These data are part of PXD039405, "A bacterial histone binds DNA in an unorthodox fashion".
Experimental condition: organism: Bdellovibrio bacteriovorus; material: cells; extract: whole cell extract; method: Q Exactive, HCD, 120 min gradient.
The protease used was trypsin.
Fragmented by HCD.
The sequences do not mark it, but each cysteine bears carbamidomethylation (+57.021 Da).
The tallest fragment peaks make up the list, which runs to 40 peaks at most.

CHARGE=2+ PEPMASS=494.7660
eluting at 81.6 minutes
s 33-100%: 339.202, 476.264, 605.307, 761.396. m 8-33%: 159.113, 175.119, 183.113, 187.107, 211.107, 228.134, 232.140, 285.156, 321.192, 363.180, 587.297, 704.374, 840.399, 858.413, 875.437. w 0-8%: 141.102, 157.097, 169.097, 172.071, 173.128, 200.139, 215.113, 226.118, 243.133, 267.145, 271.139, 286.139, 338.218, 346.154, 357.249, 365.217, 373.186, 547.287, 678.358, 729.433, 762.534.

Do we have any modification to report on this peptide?
Negative.

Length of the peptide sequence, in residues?
9 residues.

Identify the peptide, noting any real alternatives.
LNGVELMGR (prob. 0.99)

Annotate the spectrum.
  605.307 y5
  761.396 y7
  476.264 y4
  875.437 y8
  228.134 b2
  285.156 b3
  363.180 y3
  211.107 b2-NH3
  587.297 y5-H2O
  232.140 y2
  704.374 y6
  175.119 y1
  858.413 y8-NH3
  271.139 internal NGV
  172.071 internal NG
  200.139 a2
  346.154 y3-NH3
  215.113 y2-NH3
  267.145 b3-H2O
  243.133 internal EL
  157.097 internal GV
  286.139 internal GVE

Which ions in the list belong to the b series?
b2 and b3.